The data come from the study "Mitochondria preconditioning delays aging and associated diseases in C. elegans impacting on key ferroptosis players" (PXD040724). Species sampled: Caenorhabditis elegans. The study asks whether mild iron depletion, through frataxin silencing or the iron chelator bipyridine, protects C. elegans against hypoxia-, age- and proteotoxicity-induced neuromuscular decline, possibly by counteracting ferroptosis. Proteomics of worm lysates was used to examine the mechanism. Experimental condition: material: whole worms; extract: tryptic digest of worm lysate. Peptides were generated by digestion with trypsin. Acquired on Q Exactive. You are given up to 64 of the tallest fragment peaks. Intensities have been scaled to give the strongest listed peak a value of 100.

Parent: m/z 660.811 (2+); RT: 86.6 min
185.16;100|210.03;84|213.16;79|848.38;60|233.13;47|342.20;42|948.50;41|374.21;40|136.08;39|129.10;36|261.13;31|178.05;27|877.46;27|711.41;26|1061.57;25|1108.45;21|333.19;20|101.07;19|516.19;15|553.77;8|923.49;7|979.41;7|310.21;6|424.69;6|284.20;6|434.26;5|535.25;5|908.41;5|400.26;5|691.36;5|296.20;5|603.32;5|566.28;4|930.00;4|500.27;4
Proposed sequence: LVEMPSESDWK - secure
Mods: none
Calculated monoisotopic mass: 1319.6068 Da
Backbone bonds with an ion: 5 of 10
From protein: Protein ctg-1 (ctg-1, O17907)
Protein positions: 213-223
Taxon: Caenorhabditis elegans
Neutral mass: 1319.607 Da
Residues the ladder does not order: L1-V2, P5-E7, S8-D9, W10-K11
What each peak is: 129.10 is y1-18 | 185.16 is a2 | 213.16 is b2 | 333.19 is y2 | 342.20 is b3 | 424.69 is y7^2+ | 516.19 is PSESD internal | 535.25 is y4 | 848.38 is y7